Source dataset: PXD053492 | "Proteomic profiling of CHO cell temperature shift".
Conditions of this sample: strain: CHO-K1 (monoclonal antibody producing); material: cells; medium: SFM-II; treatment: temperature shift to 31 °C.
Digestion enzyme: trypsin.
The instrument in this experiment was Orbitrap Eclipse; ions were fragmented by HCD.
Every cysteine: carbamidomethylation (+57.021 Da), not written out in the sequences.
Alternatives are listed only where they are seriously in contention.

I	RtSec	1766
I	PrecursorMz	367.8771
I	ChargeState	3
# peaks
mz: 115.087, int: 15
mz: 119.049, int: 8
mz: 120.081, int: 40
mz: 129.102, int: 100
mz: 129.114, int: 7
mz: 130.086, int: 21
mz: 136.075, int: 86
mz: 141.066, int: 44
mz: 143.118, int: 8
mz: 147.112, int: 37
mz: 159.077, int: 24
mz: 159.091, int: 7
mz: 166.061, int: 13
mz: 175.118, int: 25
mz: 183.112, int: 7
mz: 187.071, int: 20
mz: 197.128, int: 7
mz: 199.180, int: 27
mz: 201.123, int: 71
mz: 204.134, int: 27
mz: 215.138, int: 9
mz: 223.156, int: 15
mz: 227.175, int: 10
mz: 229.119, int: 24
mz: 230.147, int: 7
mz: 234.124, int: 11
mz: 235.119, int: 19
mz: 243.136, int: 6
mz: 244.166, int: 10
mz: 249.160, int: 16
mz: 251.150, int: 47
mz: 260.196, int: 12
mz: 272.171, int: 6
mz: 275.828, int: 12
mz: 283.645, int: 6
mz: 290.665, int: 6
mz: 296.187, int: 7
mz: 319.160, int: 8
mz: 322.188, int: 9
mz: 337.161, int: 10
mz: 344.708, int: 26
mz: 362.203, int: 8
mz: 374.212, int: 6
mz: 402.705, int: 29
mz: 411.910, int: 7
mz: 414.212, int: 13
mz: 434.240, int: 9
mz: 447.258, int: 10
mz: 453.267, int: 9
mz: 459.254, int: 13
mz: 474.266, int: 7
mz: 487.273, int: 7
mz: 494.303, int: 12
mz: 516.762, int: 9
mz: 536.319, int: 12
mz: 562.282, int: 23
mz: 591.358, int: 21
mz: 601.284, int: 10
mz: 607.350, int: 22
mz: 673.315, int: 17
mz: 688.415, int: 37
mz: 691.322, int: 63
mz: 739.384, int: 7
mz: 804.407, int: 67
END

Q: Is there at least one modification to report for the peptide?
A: The answer is no.

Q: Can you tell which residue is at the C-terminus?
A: K = lysine.

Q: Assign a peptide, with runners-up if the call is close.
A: YLHPPPHLK
Match probability: 0.99

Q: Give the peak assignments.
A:
129.10 y1-H2O
130.09 y1-NH3
136.08 Y immonium
147.11 y1
249.16 a2
260.20 y2
275.83 y7+++
296.19 y5++
344.71 y6++
362.20 prec-NH3+++
414.21 b3
494.30 y4
591.36 y5
688.42 y6